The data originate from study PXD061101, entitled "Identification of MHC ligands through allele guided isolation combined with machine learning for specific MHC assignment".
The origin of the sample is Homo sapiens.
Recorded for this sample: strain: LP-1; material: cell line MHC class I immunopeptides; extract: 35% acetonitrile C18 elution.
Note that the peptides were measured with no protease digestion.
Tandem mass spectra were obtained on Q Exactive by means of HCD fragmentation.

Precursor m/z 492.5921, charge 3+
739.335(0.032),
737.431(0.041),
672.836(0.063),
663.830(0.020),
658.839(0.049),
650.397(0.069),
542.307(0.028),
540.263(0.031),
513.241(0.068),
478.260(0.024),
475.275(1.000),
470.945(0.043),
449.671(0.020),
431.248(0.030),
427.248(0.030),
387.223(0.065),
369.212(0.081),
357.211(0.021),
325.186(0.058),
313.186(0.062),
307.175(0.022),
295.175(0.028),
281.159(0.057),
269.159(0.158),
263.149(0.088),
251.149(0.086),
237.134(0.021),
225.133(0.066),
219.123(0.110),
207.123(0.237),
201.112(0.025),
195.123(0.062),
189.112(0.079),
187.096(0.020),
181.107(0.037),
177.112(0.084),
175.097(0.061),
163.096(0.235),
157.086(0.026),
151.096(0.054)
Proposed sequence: SPRGDPESPRPPAL (0.90)
PTMs: none
Calculated monoisotopic mass: 1474.7528 Da
Precursor error: +1.1 ppm
Bonds covered: 5 of 13
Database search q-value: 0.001
From protein: HCLS1-associated protein X-1 (HAX1, O00165)
Species: Homo sapiens
Fragment annotation: y6 650.397; b5 513.241; b13(2+) 672.836; y7 737.431; b7 739.335; b10(2+) 540.263; b13-H2O(2+) 663.830